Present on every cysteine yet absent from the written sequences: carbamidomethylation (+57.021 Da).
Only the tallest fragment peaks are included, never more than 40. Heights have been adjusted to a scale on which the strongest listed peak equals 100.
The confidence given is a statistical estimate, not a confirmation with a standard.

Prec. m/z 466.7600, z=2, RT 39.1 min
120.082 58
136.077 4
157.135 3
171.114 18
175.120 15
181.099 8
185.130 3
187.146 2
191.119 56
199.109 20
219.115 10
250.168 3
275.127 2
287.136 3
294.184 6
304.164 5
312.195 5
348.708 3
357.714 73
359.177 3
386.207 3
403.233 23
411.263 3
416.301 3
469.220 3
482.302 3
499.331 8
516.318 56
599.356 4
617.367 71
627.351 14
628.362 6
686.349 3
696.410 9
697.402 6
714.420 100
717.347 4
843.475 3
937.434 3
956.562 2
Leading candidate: AFPTIVER
Chance of being right: 0.90
Calculated monoisotopic mass: 931.5127 Da
Error: -7.8 ppm
Matched intensity: 88%
Bond coverage: 6 of 7
Taxon: Homo sapiens
Precursor neutral mass: 931.505 Da
Ion assignments: 175.120 y1 +R | 304.164 y2 +E | 403.233 y3 +V | 516.318 y4 +I | 617.367 y5 +T | 714.420 y6 +P | 357.714 y6²⁺ | 219.115 b2 +AF | 287.136 y2-NH3 | 386.207 y3-NH3 | 599.356 y5-H2O | 696.410 y6-H2O | 348.708 y6-H2O²⁺ | 843.475 y7-H2O | 191.119 a2 | 171.114 int PT-CO | 181.099 int PT-H2O | 199.109 int PT | 294.184 int PTI-H2O | 312.195 int PTI | 411.263 int PTIV | 120.082 immonium F

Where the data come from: The sample originates from Homo sapiens. Fragmentation was carried out by HCD.